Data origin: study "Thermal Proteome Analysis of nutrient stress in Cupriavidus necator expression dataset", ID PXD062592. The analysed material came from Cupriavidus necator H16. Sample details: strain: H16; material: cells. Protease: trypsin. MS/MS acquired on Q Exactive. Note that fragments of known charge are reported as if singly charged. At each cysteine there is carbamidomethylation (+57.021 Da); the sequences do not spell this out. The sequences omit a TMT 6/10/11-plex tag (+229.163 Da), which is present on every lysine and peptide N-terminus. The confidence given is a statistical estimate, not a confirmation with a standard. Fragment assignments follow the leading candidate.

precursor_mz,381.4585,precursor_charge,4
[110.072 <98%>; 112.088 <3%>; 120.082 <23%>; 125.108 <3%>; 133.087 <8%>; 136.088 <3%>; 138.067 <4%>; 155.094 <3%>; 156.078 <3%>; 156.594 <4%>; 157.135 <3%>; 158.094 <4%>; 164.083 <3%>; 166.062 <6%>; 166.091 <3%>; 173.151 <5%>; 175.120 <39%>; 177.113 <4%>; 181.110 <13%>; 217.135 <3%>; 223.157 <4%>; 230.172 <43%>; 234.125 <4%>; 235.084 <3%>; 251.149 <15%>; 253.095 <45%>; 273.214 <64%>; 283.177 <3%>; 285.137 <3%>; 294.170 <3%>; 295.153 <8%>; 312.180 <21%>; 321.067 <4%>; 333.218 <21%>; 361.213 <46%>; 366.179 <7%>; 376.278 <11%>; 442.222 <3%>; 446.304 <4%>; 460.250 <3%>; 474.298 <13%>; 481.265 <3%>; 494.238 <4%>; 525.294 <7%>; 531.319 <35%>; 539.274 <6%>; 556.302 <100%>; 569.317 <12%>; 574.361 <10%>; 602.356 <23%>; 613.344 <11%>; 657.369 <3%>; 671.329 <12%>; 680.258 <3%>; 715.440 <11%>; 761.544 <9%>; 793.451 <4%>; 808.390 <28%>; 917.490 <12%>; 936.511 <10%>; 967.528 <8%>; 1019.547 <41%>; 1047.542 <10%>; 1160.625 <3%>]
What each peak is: {"immonium H": 110.072, "immonium R-NH3": 112.088, "immonium F": 120.082, "y2²⁺": 156.594, "y1-NH3": 158.094, "y1": 175.120, "internal LH-CO": 223.157, "tag ion": 230.172, "internal LH": 251.149, "internal HD": 253.095, "internal FH": 285.137, "y2-H2O": 294.170, "y2-NH3": 295.153, "y2": 312.180, "a1": 333.218, "b1": 361.213, "internal LHD": 366.179, "y3-NH3": 442.222, "a2": 446.304, "b2": 474.298, "b3": 531.319, "y4-NH3": 539.274, "y4": 556.302, "a4": 574.361, "b4": 602.356, "y5": 671.329, "b5": 715.440, "y6": 808.390, "b7": 967.528}
Potential peptides: {"MLGALHDPFHR": "99%"}
Modifications: only the fixed ones
Monoisotopic mass: 1521.8077 Da
Explained intensity: 69%